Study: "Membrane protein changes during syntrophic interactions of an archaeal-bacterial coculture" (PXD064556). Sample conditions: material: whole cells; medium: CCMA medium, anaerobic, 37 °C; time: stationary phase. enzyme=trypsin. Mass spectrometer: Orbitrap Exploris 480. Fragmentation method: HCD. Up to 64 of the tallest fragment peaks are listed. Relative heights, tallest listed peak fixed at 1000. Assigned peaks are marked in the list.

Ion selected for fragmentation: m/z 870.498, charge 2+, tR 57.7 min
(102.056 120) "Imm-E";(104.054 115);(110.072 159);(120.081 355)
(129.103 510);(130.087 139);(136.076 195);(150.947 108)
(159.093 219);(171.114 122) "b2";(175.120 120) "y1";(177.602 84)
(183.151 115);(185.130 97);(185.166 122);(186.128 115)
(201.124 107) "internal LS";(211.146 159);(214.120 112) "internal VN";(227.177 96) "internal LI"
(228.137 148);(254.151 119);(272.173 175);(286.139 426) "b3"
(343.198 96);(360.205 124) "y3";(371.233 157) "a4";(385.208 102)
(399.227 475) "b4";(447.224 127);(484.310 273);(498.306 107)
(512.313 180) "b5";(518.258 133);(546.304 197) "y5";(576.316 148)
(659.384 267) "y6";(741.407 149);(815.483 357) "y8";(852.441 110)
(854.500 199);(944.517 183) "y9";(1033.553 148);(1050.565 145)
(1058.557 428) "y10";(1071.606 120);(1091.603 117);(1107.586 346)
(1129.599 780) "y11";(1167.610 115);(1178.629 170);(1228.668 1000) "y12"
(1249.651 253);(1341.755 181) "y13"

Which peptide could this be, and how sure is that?
GLDLIVANEGVLSVNAR
How sure: 90%

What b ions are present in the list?
b2, b3, b4 and b5.

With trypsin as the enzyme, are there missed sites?
Missed sites: 0.